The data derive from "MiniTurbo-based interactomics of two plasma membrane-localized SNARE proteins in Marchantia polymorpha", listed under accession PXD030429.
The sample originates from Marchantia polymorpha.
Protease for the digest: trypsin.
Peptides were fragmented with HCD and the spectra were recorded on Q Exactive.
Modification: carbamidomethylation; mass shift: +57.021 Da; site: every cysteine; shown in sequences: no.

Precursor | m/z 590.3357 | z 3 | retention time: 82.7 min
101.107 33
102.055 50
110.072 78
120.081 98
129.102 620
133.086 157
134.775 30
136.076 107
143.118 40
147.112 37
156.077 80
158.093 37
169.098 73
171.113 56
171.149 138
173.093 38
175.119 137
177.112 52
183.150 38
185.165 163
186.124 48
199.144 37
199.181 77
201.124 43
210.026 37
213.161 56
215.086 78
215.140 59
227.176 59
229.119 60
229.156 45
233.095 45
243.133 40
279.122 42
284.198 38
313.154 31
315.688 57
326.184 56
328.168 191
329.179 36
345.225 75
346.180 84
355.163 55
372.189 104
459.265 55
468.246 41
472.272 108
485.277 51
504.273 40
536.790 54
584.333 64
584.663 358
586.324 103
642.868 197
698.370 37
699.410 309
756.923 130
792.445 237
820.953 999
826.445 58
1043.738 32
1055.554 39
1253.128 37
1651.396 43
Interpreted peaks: 175.119 -> y1 +R, 345.225 -> y3 +GI, 315.688 -> y5++ +RE, 472.272 -> y8++ +ALE, 536.790 -> y9++ +E, 586.324 -> y10++ +V, 642.868 -> y11++ +L, 699.410 -> y12++ +I, 756.923 -> y13++ +D, 792.445 -> y14++ +A, 820.953 -> y15++ +G, 186.124 -> b2 +KG, 372.189 -> b4 +AD, 485.277 -> b5 +I, 158.093 -> y1-NH3, 1055.554 -> y9-NH3, 169.098 -> b2-NH3, 120.081 -> b3-H2O++, 355.163 -> b4-NH3, 468.246 -> b5-NH3, 101.107 -> a1, 584.333 -> precursor-H2O+++, 584.663 -> precursor-NH3+++, 143.118 -> int(GI-CO), 171.113 -> int(GI), 185.165 -> int(LV-CO), 199.181 -> int(IL-CO), 201.124 -> int(DI-CO), 213.161 -> int(LV), 215.140 -> int(LE-CO), 227.176 -> int(IL), 229.119 -> int(DI), 243.133 -> int(LE), 102.055 -> imm(E)
Plausible peptides:
* KGADILVEALEREGIR - 99%
Chemical formula: C76H133N23O25 | Theoretical neutral mass: 1767.9843 Da | Error: +0.5 ppm | Matched intensity: 63% | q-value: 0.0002